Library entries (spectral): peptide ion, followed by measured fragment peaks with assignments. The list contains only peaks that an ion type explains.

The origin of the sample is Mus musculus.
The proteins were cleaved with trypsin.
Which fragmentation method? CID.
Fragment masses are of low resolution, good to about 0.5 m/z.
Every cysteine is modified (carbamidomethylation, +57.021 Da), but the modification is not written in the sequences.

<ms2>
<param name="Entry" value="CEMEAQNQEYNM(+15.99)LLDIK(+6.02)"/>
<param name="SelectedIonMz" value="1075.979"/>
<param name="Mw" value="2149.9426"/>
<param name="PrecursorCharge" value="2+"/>
<data>
  <pt mz="381.3" intensity="34" label="y3"/>
  <pt mz="421.0" intensity="19" label="b3"/>
  <pt mz="494.3" intensity="18" label="y4"/>
  <pt mz="550.3" intensity="17" label="b4"/>
  <pt mz="607.3" intensity="30" label="y5"/>
  <pt mz="608.3" intensity="8" label="y5 isotope"/>
  <pt mz="749.3" intensity="48" label="b6"/>
  <pt mz="750.3" intensity="11" label="b6 isotope"/>
  <pt mz="754.4" intensity="25" label="y6"/>
  <pt mz="863.2" intensity="32" label="b7"/>
  <pt mz="868.5" intensity="39" label="y7"/>
  <pt mz="1031.5" intensity="58" label="y8"/>
  <pt mz="1032.4" intensity="29" label="y8 isotope"/>
  <pt mz="1067.4" intensity="33" label="precursor-18^2+"/>
  <pt mz="1103.4" intensity="16" label="b9-17"/>
  <pt mz="1266.4" intensity="9" label="b10-17"/>
  <pt mz="1283.5" intensity="38" label="b10"/>
  <pt mz="1284.3" intensity="19" label="b10 isotope"/>
  <pt mz="1288.5" intensity="31" label="y10"/>
  <pt mz="1289.7" intensity="8" label="y10 isotope"/>
  <pt mz="1397.6" intensity="14" label="b11"/>
  <pt mz="1402.6" intensity="100" label="y11"/>
  <pt mz="1403.7" intensity="25" label="y11 isotope"/>
  <pt mz="1513.6" intensity="8" label="y12-17"/>
  <pt mz="1530.7" intensity="23" label="y12"/>
  <pt mz="1531.8" intensity="14" label="y12 isotope"/>
  <pt mz="1601.7" intensity="46" label="y13"/>
  <pt mz="1602.8" intensity="36" label="y13 isotope"/>
  <pt mz="1770.6" intensity="31" label="b14"/>
  <pt mz="1771.6" intensity="32" label="b14 isotope"/>
  <pt mz="1885.7" intensity="21" label="b15"/>
  <pt mz="1998.9" intensity="14" label="b16"/>
  <pt mz="1999.7" intensity="8" label="b16 isotope"/>
</data>
</ms2>
Confidence: 0.99